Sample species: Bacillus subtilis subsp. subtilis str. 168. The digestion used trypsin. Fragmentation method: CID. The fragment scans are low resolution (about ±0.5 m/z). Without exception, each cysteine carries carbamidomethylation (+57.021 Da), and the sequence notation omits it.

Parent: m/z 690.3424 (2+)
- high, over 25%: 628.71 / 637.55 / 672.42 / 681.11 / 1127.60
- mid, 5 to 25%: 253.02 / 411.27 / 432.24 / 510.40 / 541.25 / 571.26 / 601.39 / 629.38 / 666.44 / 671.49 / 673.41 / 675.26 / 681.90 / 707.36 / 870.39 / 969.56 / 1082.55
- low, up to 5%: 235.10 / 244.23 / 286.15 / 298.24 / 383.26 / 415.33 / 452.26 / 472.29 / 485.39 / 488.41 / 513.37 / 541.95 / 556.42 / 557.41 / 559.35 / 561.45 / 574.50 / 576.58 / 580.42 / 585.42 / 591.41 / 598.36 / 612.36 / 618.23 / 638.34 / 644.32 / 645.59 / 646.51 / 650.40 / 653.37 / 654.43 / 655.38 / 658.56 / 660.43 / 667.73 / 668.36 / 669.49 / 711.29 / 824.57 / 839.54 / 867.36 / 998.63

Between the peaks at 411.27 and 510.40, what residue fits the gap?
The peaks are 99.13 apart, matching valine (V) with residue mass 99.07.

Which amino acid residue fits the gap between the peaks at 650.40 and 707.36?
The spacing comes out at 56.96. That corresponds to glycine (G), residue mass 57.02.

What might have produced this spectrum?
SPILVYGHMEPH
P(correct): 99%
Lower-ranked matches: n/a

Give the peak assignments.
298.24 → b(3)
383.26 → a(4)
411.27 → b(4)
510.40 → b(5)
513.37 → y(4)
598.36 → y(10)++
650.40 → y(5)
681.11 → prec-H2O++
707.36 → y(6)
839.54 → a(8)
870.39 → y(7)
969.56 → y(8)
998.63 → b(9)
1082.55 → y(9)
1127.60 → b(10)

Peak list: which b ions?
b3, b4, b5, b9 and b10.

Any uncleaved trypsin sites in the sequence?
None.